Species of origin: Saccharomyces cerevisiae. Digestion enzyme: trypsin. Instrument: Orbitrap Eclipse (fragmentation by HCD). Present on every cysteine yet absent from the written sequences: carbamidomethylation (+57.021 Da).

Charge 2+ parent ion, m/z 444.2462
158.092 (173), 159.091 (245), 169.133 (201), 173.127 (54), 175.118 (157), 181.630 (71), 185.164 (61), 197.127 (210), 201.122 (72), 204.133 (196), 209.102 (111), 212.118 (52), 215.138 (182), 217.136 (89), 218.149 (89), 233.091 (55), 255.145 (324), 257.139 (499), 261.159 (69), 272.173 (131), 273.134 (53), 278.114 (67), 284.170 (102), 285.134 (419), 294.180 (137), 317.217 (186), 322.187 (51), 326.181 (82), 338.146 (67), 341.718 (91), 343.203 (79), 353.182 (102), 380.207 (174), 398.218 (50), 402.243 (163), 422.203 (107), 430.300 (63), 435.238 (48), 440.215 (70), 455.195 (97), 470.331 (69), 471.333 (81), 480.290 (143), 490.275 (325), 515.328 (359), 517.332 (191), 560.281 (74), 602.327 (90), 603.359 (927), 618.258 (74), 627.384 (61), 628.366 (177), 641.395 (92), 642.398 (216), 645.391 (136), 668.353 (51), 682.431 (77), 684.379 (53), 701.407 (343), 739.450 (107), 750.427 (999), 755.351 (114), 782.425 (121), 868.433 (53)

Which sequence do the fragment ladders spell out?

Precursor: m/z 444.2462; charge: 2+; neutral mass: 886.478 Da.

Starting from water plus a proton (19.018), the y series reads from the C-terminus:
y1 175.118: +156.100 = R
y2 272.173: +97.055 = P
y4 490.275: +218.102 = a gap that could be A + F
y5 603.359: +113.084 = L/I
y6 750.427: +147.068 = F
Between the last y ion and the whole peptide (MH+): 137.06 = H

The b series is read from the N-terminus and starts from a proton (1.007):
b2 285.134: +284.127 = a gap that could be F + H
b3 398.218: +113.084 = L/I

The steps fix HFL<gap 218.102>PR, where a mass stands for residues that they leave open. Read L as L or I.

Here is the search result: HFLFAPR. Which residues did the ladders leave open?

218.102 = FA (calculated 218.106)
The whole peptide comes to 886.481 Da, against 886.478 measured.

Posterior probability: 0.99
Marked peaks:
* 175.12 = y(1)+
* 272.17 = y(2)+
* 490.28 = y(4)+
* 603.36 = y(5)+
* 750.43 = y(6)+
* 285.13 = b(2)+
* 398.22 = b(3)+
* 158.09 = y(1)-NH3+
* 255.15 = y(2)-NH3+
* 326.18 = y(3)-NH3+
* 380.21 = b(3)-H2O+
* 257.14 = a(2)+
* 435.24 = p-H2O++
* 261.16 = int FL